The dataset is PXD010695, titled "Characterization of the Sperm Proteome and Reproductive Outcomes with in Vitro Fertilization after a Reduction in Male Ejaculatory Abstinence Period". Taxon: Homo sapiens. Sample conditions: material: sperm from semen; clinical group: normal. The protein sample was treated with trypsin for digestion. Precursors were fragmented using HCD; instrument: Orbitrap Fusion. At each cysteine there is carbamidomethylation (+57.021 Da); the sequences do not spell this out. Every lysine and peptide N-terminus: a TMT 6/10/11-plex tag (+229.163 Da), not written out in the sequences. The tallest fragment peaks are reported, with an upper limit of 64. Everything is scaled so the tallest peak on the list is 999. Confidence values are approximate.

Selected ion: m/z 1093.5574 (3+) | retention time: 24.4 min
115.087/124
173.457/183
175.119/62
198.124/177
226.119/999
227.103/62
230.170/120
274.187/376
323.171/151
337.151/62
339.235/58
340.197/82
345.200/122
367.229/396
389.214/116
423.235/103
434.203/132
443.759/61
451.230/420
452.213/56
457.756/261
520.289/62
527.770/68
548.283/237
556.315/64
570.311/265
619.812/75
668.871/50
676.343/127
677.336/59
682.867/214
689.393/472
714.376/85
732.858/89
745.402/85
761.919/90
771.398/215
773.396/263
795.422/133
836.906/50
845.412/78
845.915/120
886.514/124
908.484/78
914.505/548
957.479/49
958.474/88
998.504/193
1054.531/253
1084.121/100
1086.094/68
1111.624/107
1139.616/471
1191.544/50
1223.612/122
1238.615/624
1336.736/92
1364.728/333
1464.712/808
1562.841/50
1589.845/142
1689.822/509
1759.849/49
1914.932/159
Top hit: HPPQPQPQPQPQPQPEPSPWGPLDDVR, near certain
PTMs: only the fixed ones; Elemental formula: C145[13C]4H221N40[15N]O43; Mass error: +1.0 ppm; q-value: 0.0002; Protein match: Protein MMP24OS (MMP24OS, A0A0U1RRL7); Residues: 36-62; Species: Homo sapiens; Neutral mass: 3277.650 Da
Explained peaks: 175.119 y1 +R | 274.187 y2 +V | 389.214 y3 +D | 714.376 y6 +PLD | 771.398 y7 +G | 957.479 y8 +W | 1054.531 y9 +P | 527.770 y9++ | 1238.615 y11 +PS | 619.812 y11++ | 1464.712 y13 +PE | 732.858 y13++ | 1689.822 y15 +PQ | 845.412 y15++ | 1914.932 y17 +PQ | 367.229 b1 +H | 689.393 b4 +PPQ | 345.200 b4++ | 914.505 b6 +PQ | 457.756 b6++ | 1139.616 b8 +PQ | 570.311 b8++ | 1364.728 b10 +PQ | 682.867 b10++ | 1589.845 b12 +PQ | 795.422 b12++ | 836.906 y15-NH3++ | 339.235 a1 | 886.514 a6 | 1111.624 a8 | 1336.736 a10 | 198.124 internal PQ-CO | 226.119 internal PQ | 227.103 internal PE | 323.171 internal PPQ | 451.230 internal PQPQ | 452.213 internal PQPE | 548.283 internal PPQPQ | 676.343 internal PQPQPQ | 230.170 cleaved tag | 845.915 y15++ iso1